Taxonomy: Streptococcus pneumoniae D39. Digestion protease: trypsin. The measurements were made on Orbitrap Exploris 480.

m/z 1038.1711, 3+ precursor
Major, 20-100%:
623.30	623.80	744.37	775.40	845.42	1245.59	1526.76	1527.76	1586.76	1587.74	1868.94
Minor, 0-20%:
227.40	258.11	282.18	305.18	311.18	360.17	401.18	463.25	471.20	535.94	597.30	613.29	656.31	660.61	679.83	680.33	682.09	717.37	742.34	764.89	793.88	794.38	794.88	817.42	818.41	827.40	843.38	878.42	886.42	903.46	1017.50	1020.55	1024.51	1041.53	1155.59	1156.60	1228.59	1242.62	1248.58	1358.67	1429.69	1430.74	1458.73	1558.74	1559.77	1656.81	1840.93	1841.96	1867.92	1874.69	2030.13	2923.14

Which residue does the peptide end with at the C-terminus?
It is lysine (K).

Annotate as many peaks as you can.
m/z 305.18: y3 +GTK
m/z 463.25: y5 +SA
m/z 775.40: y8 +PSQ
m/z 903.46: y9 +Q
m/z 1017.50: y10 +N
m/z 1245.59: y12 +PM
m/z 623.30: y12++
m/z 1358.67: y13 +L
m/z 679.83: y13++
m/z 1526.76: y15 +PA
m/z 401.18: b3 +RDE
m/z 597.30: b5 +PV
m/z 744.37: b6 +F
m/z 845.42: b7 +T
m/z 1041.53: b9 +PV
m/z 1155.59: b10 +N
m/z 1242.62: b11 +S
m/z 1586.76: b14 +SQE
m/z 793.88: b14++
m/z 1867.92: b17 +PAL
m/z 886.42: y9-NH3
m/z 1228.59: y12-NH3
m/z 827.40: b7-H2O
m/z 1024.51: b9-NH3
m/z 613.29: b11-NH3++
m/z 656.31: b12-H2O++
m/z 817.42: a7
m/z 258.11: int QE
m/z 282.18: int PAL
m/z 471.20: int PMNQ
m/z 623.80: y12++ iso1
m/z 794.38: b14++ iso1
m/z 794.88: b14++ iso2
m/z 1156.60: b10 iso1
m/z 1527.76: y15 iso1

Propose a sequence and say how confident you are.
{"RDEPVFTPVNSSQEPALPMNQPSQSAGTK": 0.99}

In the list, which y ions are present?
y3, y5, y8, y9, y10, y12, y13 and y15.

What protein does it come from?
Cell division protein SepF (sepF, Q04JA5), residues 27 to 55.